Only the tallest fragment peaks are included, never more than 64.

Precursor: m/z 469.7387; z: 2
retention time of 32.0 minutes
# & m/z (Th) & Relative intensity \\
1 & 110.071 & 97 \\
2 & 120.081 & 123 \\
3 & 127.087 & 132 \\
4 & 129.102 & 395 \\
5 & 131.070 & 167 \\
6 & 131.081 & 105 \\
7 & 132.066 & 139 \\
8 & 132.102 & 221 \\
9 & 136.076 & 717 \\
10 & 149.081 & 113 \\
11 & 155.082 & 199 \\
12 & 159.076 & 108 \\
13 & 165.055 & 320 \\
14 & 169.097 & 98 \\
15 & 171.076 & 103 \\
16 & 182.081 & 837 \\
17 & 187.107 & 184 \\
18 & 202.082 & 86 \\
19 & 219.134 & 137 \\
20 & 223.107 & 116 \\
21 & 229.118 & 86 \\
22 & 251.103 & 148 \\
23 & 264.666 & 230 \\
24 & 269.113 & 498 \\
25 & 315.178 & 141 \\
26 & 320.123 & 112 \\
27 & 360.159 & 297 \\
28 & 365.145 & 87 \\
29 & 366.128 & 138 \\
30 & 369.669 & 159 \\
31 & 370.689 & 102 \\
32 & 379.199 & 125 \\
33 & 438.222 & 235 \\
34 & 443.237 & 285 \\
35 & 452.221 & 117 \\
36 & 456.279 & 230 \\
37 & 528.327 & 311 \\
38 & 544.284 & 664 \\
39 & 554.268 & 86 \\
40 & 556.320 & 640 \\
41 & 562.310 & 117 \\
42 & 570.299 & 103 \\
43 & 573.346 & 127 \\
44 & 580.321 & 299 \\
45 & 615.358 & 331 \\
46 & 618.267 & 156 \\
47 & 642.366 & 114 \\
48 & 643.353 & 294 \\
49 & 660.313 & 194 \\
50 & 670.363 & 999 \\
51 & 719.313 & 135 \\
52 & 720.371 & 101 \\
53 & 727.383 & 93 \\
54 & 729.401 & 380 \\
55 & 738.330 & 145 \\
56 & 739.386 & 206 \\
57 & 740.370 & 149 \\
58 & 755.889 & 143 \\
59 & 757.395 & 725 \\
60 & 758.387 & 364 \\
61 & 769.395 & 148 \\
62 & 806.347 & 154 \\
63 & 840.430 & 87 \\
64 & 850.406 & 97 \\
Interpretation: ASRQINSY
Assignment confidence: almost certain, 99%
Other possibilities: none
Elemental formula: C39H63N13O14; Precursor error: +1.2 ppm; Explained intensity: 47%; Protein match: Corticosteroid-binding globulin (SERPINA6, P08185); Position in protein: 166-173; Organism: Homo sapiens; Measured neutral mass: 937.463 Da; Order not fixed by the main ion series: A1-S2
Fragment ions: 131.081 [a2] | 136.076 [immonium Y] | 159.076 [b2] | 182.081 [y1] | 202.082 [internal NS] | 251.103 [y2-H2O] | 269.113 [y2] | 315.178 [b3] | 365.145 [y3-H2O] | 366.128 [y3-NH3] | 370.689 [b7-NH3++] | 379.199 [b7++] | 443.237 [b4] | 528.327 [a5] | 556.320 [b5] | 642.366 [a6] | 670.363 [b6] | 729.401 [a7] | 739.386 [b7-H2O] | 740.370 [b7-NH3] | 757.395 [b7] | 850.406 [y7-NH3]

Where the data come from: Source species: Homo sapiens. The peptides were analyzed without enzymatic digestion. Peptides were fragmented with HCD and the spectra were recorded on Orbitrap Fusion Lumos.